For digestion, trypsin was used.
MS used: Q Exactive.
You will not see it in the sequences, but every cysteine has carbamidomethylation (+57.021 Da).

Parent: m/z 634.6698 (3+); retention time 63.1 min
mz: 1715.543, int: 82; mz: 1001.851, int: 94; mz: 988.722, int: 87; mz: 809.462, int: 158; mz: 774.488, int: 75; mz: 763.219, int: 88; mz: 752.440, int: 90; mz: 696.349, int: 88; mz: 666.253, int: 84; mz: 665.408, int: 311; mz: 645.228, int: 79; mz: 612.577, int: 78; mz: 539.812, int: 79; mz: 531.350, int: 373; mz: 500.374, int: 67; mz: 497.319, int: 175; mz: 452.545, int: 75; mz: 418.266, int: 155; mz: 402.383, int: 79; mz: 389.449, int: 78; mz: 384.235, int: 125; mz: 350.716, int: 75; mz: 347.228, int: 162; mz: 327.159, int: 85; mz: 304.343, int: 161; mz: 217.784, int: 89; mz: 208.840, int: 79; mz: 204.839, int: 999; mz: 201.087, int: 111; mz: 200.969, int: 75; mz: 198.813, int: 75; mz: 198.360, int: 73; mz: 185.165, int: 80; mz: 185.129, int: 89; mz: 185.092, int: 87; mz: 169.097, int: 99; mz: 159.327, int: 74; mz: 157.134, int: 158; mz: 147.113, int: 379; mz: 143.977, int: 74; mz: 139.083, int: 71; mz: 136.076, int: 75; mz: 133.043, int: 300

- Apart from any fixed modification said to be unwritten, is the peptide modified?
  No, none.

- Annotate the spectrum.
  147.113 y1, 347.228 y3, 418.266 y4, 531.350 y5, 384.235 b3, 497.319 b4, 665.408 b6, 752.440 b7, 809.462 b8, 133.043 C(cam) immonium

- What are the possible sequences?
  LNRLPASGCGDMVLATVK
Probability correct: 99%

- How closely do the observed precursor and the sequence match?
  We calculate m/z 634.6694, so the error is +0.7 ppm.

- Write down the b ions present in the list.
  b3, b4, b6, b7 and b8.

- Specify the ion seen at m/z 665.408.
  The ion b6 accounts for m/z 665.408: the first 6 residues (LNRLPA), charge 1+.